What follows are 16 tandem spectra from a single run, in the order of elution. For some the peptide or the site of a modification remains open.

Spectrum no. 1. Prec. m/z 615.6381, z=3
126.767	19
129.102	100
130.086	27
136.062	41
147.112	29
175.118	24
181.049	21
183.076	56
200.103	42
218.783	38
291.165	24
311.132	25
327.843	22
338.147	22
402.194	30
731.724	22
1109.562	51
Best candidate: AQQAEHAPKQEAHQGSK [90%]
Theoretical neutral mass: 1843.8925 Da
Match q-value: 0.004
Order taken from the database: A1-Q2, Q3-A7, P8-Q14, G15-S16
Peak assignments: 147.112 is y1 +K; 291.165 is y3 +GS; 1109.562 is y10; 200.103 is b2 +AQ; 129.102 is y1-H2O; 130.086 is y1-NH3; 402.194 is y4-NH3; 183.076 is b2-NH3; 311.132 is b3-NH3; 338.147 is internal AEH

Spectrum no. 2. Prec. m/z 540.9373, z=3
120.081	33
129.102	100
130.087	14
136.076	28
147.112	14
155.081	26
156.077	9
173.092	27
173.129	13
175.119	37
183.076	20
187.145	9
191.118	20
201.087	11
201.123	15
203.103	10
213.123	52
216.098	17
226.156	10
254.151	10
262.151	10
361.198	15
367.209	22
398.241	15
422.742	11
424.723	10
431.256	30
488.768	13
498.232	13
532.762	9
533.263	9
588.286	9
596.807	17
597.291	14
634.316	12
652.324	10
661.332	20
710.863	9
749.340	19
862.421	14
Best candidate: EAVETDDGTRRPFK [90%]
Theoretical neutral mass: 1619.7903 Da
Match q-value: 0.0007
Order taken from the database: E1-A2, T5-D6, G8-F13
Peak assignments: 147.112 is y1 +K; 431.256 is y7^2; 488.768 is y8^2 +D; 596.807 is y10^2 +TD; 661.332 is y11^2 +E; 710.863 is y12^2 +V; 201.087 is b2 +EA; 129.102 is y1-H2O; 130.087 is y1-NH3; 422.742 is y7-NH3^2; 652.324 is y11-H2O^2; 183.076 is b2-H2O; 173.092 is a2; 120.081 is Imm-F

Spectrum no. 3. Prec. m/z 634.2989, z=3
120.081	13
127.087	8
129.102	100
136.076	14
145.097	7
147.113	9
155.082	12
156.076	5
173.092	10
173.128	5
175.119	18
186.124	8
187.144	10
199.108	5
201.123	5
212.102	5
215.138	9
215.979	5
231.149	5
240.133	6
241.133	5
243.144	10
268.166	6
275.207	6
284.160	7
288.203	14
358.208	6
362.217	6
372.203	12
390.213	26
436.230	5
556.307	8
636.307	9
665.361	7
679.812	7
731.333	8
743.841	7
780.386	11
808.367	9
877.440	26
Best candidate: ATLEQENHARDAEFNR [90%]
Theoretical neutral mass: 1899.8824 Da
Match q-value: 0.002
Order taken from the database: A1-T2, E6-D11, A12-E13, F14-N15
Peak assignments: 175.119 is y1 +R; 436.230 is y3 +FN; 636.307 is y5 +AE; 679.812 is y11^2; 743.841 is y12^2 +Q; 808.367 is y13^2 +E; 173.092 is b2 +AT; 155.082 is b2-H2O; 268.166 is b3-H2O; 145.097 is a2; 120.081 is Imm-F

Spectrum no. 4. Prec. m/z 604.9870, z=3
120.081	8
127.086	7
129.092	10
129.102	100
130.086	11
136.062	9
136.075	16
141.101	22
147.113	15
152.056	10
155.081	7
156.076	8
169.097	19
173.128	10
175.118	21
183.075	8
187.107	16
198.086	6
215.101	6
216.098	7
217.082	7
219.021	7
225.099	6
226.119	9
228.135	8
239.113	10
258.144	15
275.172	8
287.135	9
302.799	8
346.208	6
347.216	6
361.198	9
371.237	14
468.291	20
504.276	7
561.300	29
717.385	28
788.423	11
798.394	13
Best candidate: PATAKDVDVQAGVGSAAQK [99%]
Theoretical neutral mass: 1811.9377 Da
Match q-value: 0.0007
Order taken from the database: P1-A2, T3-D8, V9-Q10, G12-V13, S15-A16
Peak assignments: 147.113 is y1 +K; 275.172 is y2 +Q; 346.208 is y3 +A; 504.276 is y5 +SA; 561.300 is y6 +G; 717.385 is y8 +GV; 788.423 is y9 +A; 169.097 is b2 +PA; 798.394 is b8; 129.102 is y1-H2O; 130.086 is y1-NH3; 258.144 is y2-NH3; 141.101 is a2; 198.086 is internal GSA-H2O; 216.098 is internal GSA; 228.135 is internal AGV; 287.135 is internal GSAA

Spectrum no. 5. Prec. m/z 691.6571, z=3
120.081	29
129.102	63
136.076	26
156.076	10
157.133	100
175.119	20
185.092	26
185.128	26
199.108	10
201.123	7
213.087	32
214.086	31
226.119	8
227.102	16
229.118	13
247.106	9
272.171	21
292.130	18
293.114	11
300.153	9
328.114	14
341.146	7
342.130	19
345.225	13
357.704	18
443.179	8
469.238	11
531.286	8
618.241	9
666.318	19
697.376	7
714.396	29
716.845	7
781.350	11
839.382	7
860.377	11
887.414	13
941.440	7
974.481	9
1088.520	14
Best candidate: AIDPDETPEFEDGQTRPR [90%]
Theoretical neutral mass: 2071.9447 Da
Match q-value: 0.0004
Order taken from the database: A1-I2, P4-E6, E9-D12, G13-R16
Peak assignments: 175.119 is y1 +R; 272.171 is y2 +P; 714.396 is y6; 357.704 is y6^2; 666.318 is y11^2; 716.845 is y12^2 +T; 887.414 is y15^2 +PDE; 185.128 is b2 +AI; 300.153 is b3 +D; 839.382 is b8; 697.376 is y6-NH3; 941.440 is y8-NH3; 1088.520 is y9-NH3; 157.133 is a2; 185.092 is internal DP-CO; 199.108 is internal TP; 201.123 is internal ID-CO; 213.087 is internal DP; 227.102 is internal PE; 229.118 is internal ID; 328.114 is internal DPD; 342.130 is internal PDE; 443.179 is internal PDET; 618.241 is internal PEFED; 120.081 is Imm-F

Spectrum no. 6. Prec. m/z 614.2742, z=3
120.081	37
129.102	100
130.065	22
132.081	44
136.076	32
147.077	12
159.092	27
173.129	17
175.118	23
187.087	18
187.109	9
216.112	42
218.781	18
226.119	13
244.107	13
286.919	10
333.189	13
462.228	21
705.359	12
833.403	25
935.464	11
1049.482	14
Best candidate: GWGDTAGFSEGAKDEASR [90%]
Theoretical neutral mass: 1839.8024 Da
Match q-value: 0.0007
Order taken from the database: G1-W2, G3-F8, S9-E10, G11-D14, A16-S17
Peak assignments: 175.118 is y1 +R; 333.189 is y3 +AS; 462.228 is y4 +E; 833.403 is y8; 1049.482 is y10 +SE; 244.107 is b2 +GW; 216.112 is a2; 120.081 is Imm-F; 159.092 is Imm-W

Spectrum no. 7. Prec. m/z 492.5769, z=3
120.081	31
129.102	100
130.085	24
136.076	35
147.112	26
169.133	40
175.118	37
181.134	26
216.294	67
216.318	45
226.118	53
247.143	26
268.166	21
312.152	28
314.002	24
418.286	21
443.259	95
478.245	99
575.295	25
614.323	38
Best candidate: KWYPVDDEPQAK [90%]
Theoretical neutral mass: 1474.7092 Da
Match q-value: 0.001
Order taken from the database: K1-Y3, V5-E8, P9-A11
Peak assignments: 147.112 is y1 +K; 443.259 is y4 +PQA; 478.245 is b3 +KWY; 575.295 is b4 +P; 129.102 is y1-H2O; 130.085 is y1-NH3; 136.076 is Imm-Y

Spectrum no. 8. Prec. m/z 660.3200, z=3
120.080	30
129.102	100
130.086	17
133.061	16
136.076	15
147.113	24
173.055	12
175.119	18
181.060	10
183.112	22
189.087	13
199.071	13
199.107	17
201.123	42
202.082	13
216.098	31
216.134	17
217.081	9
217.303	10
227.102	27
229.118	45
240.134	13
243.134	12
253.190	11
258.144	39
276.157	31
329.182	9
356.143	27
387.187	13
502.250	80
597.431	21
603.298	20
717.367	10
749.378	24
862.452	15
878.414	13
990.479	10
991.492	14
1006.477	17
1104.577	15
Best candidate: IDTSSKFGHGAFQTPEEK [90%]
Theoretical neutral mass: 1977.9432 Da
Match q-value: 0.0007
Order taken from the database: I1-D2, T3-H9, G10-Q13, P15-E16
Peak assignments: 147.113 is y1 +K; 276.157 is y2 +E; 502.250 is y4 +PE; 603.298 is y5 +T; 1006.477 is y9; 229.118 is b2 +ID; 129.102 is y1-H2O; 130.086 is y1-NH3; 258.144 is y2-H2O; 387.187 is y3-H2O; 201.123 is a2; 189.087 is internal TS; 199.071 is internal DT-H2O; 199.107 is internal TP; 216.134 is internal SK; 217.081 is internal DT; 227.102 is internal PE; 356.143 is internal PEE; 120.080 is Imm-F

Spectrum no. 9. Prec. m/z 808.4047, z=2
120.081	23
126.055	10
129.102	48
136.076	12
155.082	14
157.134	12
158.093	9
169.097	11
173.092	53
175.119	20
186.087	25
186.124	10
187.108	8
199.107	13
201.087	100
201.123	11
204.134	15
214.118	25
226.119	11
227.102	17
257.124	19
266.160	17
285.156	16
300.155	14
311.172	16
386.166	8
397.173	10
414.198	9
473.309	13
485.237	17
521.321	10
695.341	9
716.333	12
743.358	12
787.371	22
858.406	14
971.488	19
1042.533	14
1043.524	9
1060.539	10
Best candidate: AEVNAAFDSTHKALAA [80%]; else anything else [20%]
Peak assignments: 473.309 is y5; 1060.539 is y10; 201.087 is b2 +AE; 300.155 is b3 +V; 414.198 is b4 +N; 485.237 is b5 +A; 1042.533 is y10-H2O; 1043.524 is y10-NH3; 397.173 is b4-NH3; 173.092 is a2; 257.124 is internal NAA; 285.156 is internal VNA; 120.081 is Imm-F

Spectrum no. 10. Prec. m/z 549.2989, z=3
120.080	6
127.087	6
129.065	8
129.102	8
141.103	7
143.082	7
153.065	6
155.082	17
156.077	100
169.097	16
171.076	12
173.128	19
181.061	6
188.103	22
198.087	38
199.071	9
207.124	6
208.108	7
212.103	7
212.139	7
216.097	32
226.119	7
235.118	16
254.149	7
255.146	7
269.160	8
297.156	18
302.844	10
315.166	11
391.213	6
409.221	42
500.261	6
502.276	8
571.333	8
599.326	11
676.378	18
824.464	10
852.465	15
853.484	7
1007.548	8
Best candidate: NTVVGPAPPHPAVPGVH [90%]
Theoretical neutral mass: 1644.8736 Da
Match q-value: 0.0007
Order taken from the database: N1-T2, V4-A7, P8-H10, P11-V13, P14-G15
Peak assignments: 156.077 is y1 +H; 255.146 is y2 +V; 409.221 is y4 +PG; 676.378 is y7 +PAV; 1007.548 is y10 +PPH; 216.097 is b2 +NT; 315.166 is b3 +V; 198.087 is b2-H2O; 199.071 is b2-NH3; 297.156 is b3-H2O; 188.103 is a2; 127.087 is internal GP-CO; 141.103 is internal PA-CO; 155.082 is internal GP; 169.097 is internal PA; 207.124 is internal PH-CO; 226.119 is internal GPA; 235.118 is internal PH; 254.149 is internal VGP; 500.261 is internal PAPPH; 502.276 is internal PHPAV; 599.326 is internal PPHPAV

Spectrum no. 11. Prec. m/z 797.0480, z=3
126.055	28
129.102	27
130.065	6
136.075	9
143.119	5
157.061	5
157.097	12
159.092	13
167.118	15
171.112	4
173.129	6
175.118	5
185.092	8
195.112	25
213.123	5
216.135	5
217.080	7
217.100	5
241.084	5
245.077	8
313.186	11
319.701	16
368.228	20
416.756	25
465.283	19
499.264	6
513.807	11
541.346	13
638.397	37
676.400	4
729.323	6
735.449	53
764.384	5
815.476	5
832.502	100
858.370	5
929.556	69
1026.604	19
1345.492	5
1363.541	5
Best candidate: PSKWDDEEDSSSPPPPPPVVAR [99%]
Theoretical neutral mass: 2388.1234 Da
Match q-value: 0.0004
Order taken from the database: P1-S2, E8-S12, P18-A21
Peak assignments: 175.118 is y1 +R; 541.346 is y5; 638.397 is y6 +P; 319.701 is y6^2; 735.449 is y7 +P; 368.228 is y7^2; 832.502 is y8 +P; 416.756 is y8^2; 929.556 is y9 +P; 465.283 is y9^2; 1026.604 is y10 +P; 513.807 is y10^2; 185.092 is b2 +PS; 313.186 is b3 +K; 157.097 is b3^2; 499.264 is b4 +W; 729.323 is b6 +DD; 858.370 is b7 +E; 1363.541 is b12; 815.476 is y8-NH3; 143.119 is internal VA-CO; 167.118 is internal PP-CO; 171.112 is internal VA; 195.112 is internal PP; 216.135 is internal SK; 217.080 is internal DE-CO; 245.077 is internal DE; 159.092 is Imm-W

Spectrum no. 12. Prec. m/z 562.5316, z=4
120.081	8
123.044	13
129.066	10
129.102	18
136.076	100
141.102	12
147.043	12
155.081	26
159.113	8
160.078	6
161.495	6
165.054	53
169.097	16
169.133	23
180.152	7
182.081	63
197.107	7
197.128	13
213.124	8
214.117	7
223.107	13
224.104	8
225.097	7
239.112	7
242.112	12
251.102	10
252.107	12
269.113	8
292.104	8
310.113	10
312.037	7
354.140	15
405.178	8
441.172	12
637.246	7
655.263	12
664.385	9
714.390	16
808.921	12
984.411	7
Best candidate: DTHSVDVDNHIVKPAPVPGSY [90%]
Theoretical neutral mass: 2246.0968 Da
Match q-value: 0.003
Order taken from the database: D1-H3, V5-D6, V7-G19
Peak assignments: 182.081 is y1 +Y; 269.113 is y2 +S; 354.140 is b3 +DTH; 441.172 is b4 +S; 655.263 is b6 +VD; 251.102 is y2-H2O; 405.178 is y4-H2O; 224.104 is internal PGS-H2O; 242.112 is internal PGS; 136.076 is Imm-Y

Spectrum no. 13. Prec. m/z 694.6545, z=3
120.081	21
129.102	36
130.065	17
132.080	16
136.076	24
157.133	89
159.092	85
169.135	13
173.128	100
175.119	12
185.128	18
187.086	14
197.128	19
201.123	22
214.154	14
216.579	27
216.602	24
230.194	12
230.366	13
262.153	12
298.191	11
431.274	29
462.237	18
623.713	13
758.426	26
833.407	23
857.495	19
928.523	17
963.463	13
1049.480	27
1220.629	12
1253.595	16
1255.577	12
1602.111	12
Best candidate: AIGGWGDTAGFSEGAKDEASR [90%]
Theoretical neutral mass: 2080.9450 Da
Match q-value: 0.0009
Order taken from the database: A1-I2, G3-A9, G10-F11, S12-E13, G14-D17, E18-A19
Peak assignments: 175.119 is y1 +R; 262.153 is y2 +S; 462.237 is y4 +EA; 833.407 is y8; 1049.480 is y10 +SE; 1253.595 is y12 +GF; 185.128 is b2 +AI; 157.133 is a2; 214.154 is a3; 120.081 is Imm-F; 159.092 is Imm-W

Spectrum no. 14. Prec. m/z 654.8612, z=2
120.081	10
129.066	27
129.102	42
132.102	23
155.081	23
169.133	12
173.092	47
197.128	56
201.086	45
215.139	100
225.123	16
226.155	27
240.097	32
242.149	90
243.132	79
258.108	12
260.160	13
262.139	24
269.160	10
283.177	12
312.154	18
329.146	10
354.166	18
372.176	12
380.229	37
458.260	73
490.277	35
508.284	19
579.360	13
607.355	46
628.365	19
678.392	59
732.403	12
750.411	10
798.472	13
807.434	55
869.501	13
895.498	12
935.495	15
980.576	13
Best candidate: ELPGPKQVAEQL [65%]; else anything else [35%]
Peak assignments: 132.102 is y1 +L; 260.160 is y2 +Q; 243.132 is b2 +EL; 750.411 is b7; 242.149 is y2-H2O; 372.176 is y3-NH3; 895.498 is y8-NH3; 225.123 is b2-H2O; 732.403 is b7-H2O; 215.139 is a2; 283.177 is internal GPK; 329.146 is internal AEQ; 380.229 is internal PGPK; 508.284 is internal PGPKQ; 607.355 is internal PGPKQV

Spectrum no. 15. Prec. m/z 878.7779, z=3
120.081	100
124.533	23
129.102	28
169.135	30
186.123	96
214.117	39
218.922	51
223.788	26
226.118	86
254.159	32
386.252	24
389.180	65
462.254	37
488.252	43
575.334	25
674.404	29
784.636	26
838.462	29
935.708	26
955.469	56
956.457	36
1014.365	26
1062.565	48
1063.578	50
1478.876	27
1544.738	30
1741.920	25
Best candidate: NVPRPVENFDEAGFPQYVLSEVK [60%]; else anything else [40%]
Peak assignments: 462.254 is y4; 575.334 is y5 +L; 674.404 is y6 +V; 1062.565 is y9 +PQY; 214.117 is b2 +NV; 129.102 is y1-H2O; 186.123 is a2; 389.180 is internal PQY; 120.081 is Imm-F

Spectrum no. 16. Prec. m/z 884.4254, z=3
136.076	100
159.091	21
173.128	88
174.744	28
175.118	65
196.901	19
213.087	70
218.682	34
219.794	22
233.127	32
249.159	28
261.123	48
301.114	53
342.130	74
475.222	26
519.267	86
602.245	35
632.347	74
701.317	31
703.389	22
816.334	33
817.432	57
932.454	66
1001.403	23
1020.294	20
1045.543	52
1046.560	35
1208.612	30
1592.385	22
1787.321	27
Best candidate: SLPDEPYVDGQLEYLDNAISWAR [90%]
Theoretical neutral mass: 2650.2551 Da
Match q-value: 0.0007
Order taken from the database: S1-E13, S20-A22
Peak assignments: 175.118 is y1 +R; 519.267 is y4 +SWA; 632.347 is y5 +I; 703.389 is y6 +A; 817.432 is y7 +N; 932.454 is y8 +D; 1045.543 is y9 +L; 1208.612 is y10 +Y; 173.128 is a2; 213.087 is internal PD; 233.127 is internal PY-CO; 261.123 is internal PY; 301.114 is internal DGQ; 342.130 is internal PDE; 475.222 is internal PYVD; 602.245 is internal PDEPY; 701.317 is internal PDEPYV; 136.076 is Imm-Y; 159.091 is Imm-W

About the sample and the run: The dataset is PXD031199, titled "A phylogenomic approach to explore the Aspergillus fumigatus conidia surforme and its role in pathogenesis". Sample conditions: material: conidial surface peptides (trypsin shaving); medium: potato dextrose agar. Digestion protease: trypsin. The instrument used was Q Exactive HF.